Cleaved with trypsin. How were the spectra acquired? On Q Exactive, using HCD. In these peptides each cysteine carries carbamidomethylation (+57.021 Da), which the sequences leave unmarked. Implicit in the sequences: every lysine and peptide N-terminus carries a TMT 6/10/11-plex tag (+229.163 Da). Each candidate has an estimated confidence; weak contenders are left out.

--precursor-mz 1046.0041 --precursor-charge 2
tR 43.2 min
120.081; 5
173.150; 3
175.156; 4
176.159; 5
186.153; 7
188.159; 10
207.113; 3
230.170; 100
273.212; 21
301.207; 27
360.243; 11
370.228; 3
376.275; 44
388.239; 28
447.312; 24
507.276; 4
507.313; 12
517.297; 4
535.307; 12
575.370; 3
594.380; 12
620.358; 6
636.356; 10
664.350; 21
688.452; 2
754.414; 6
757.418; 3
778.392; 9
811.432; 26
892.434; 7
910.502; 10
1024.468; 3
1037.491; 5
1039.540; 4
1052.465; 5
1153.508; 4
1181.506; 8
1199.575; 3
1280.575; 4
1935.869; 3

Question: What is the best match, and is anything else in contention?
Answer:
  ASFENNCEVGCFAK (99%)

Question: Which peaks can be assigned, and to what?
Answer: 120.081 (immonium F); 230.170 (intact tag); 273.212 (a1+); 301.207 (b1+); 360.243 (a2+); 370.228 (b2-H2O+); 376.275 (y1+); 388.239 (b2+); 447.312 (y2+); 507.313 (a3+); 517.297 (b3-H2O+); 535.307 (b3+); 594.380 (y3+); 636.356 (a4+); 664.350 (b4+); 754.414 (y4+); 778.392 (b5+); 811.432 (y5+); 892.434 (b6+); 910.502 (y6+); 1024.468 (a7+); 1037.491 (parent-NH3++); 1039.540 (y7+); 1052.465 (b7+); 1153.508 (a8+); 1181.506 (b8+); 1199.575 (y8+); 1280.575 (b9+)

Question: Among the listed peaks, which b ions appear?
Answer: b1, b2, b3, b4, b5, b6, b7, b8 and b9.

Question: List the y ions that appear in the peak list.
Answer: y1, y2, y3, y4, y5, y6, y7 and y8.

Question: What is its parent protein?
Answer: Eukaryotic translation initiation factor 6 (Eif6, O55135), residues 5 to 18.

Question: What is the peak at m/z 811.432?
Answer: That's y5+ at m/z 811.432, in other words the last 5 residues (GCFAK), charge 1+.